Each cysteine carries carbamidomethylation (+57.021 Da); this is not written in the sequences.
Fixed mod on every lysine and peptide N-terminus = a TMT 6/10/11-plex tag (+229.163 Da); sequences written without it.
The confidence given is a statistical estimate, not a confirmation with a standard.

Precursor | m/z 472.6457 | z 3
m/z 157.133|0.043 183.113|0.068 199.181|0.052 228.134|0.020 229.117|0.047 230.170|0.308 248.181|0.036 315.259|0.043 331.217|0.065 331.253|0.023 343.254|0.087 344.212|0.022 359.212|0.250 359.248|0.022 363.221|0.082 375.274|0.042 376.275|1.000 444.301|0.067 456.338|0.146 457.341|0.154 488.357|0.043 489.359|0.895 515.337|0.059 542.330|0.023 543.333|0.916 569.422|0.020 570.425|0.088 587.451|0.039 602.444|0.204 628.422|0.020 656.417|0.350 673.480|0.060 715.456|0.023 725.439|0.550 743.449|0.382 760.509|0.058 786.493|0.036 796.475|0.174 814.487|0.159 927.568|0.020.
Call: ELALSALLK - firm, 99%
Monoisotopic mass: 1414.9165 Da
Precursor error: -0.9 ppm
Matched intensity: 84%
Backbone bonds with an ion: 7 of 8
Taxon: Homo sapiens
Interpreted peaks:
376.275	y1
489.359	y2
602.444	y3
673.480	y4
760.509	y5
359.212	b1
543.333	b3
656.417	b4
743.449	b5
814.487	b6
927.568	b7
359.248	y1-NH3
725.439	b5-H2O
796.475	b6-H2O
331.217	a1
444.301	a2
515.337	a3
628.422	a4
715.456	a5
786.493	a6
230.170	tag ion

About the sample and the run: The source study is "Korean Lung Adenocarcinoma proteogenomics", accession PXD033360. The analysed material came from Homo sapiens. Sample conditions: material: lung tissue; clinical group: never-smoker lung adenocarcinoma without EGFR or ALK alteration; extract: tryptic peptides, high-pH reversed-phase fraction, global proteome; fraction: 22. Digested with trypsin. Acquired on Q Exactive with HCD.